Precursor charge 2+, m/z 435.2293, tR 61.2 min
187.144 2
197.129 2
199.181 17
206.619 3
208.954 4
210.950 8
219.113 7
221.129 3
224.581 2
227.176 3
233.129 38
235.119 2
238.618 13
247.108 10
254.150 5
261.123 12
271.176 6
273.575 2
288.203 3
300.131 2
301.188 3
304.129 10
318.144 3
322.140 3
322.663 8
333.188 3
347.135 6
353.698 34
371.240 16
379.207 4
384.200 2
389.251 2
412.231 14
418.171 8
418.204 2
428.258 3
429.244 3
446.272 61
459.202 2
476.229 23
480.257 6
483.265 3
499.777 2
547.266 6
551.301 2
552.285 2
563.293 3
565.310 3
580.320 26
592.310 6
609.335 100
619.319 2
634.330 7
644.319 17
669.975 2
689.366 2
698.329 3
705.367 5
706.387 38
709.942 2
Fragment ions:
288.203  y2
389.251  y3
446.272  y4
609.335  y5
706.387  y6
353.698  y6++
261.123  b2
271.176  y2-NH3
371.240  y3-H2O
428.258  y4-H2O
429.244  y4-NH3
592.310  y5-NH3
689.366  y6-NH3
233.129  a2
304.129  int(YGT-H2O)
318.144  int(PYG)
322.140  int(YGT)
Peptide call: YPYGTIR (0.99)
Mods: none
Cleavages seen: 5 of 6
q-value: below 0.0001
Protein match: Uncharacterized protein (CT0059, Q8KGA9)
Organism: Chlorobaculum tepidum
Observed mass: 868.444 Da

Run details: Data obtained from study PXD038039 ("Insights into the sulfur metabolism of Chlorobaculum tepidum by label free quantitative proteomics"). Organism: Chlorobaculum tepidum TLS. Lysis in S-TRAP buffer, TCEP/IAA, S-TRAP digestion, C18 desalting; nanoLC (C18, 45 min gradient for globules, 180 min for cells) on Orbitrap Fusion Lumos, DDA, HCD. Recorded for this sample: material: whole cell lysate; time: 40 hours post incubation. Proteins were proteolysed with trypsin. Peptide fragmentation: HCD.